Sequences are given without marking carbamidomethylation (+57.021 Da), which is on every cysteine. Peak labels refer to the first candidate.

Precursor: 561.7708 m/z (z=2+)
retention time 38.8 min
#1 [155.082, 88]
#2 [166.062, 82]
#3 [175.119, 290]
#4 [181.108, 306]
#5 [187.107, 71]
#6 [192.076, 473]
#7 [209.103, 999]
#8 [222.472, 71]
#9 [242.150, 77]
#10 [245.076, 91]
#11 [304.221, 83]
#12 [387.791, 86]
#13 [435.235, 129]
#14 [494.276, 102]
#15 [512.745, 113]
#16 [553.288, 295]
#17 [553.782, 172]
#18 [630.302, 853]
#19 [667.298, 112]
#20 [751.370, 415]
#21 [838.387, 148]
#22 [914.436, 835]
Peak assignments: [(175.119, "y1+ +R"), (435.235, "y3+ +PY"), (751.370, "y6+ +NTT"), (914.436, "y7+ +Y"), (209.103, "b2+ +AH"), (181.108, "a2+")]
Peptide: AHYNTTPYR
Match probability: 0.99
Modified residues: none | Calculated mass: 1121.5254 Da | Precursor mass error: +1.5 ppm | Backbone bonds with an ion: 4 of 8 | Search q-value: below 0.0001 | Protein's organism: Ruegeria pomeroyi | Stretches of unproven order: A1-H2, N4-T6, P7-Y8

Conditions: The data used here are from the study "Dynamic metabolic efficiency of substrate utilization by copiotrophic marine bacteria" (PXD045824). The study's record names Alteromonas macleodii and Ruegeria pomeroyi DSS-3. Enzymatic digestion was performed using trypsin. Instrument for these spectra: Orbitrap Fusion.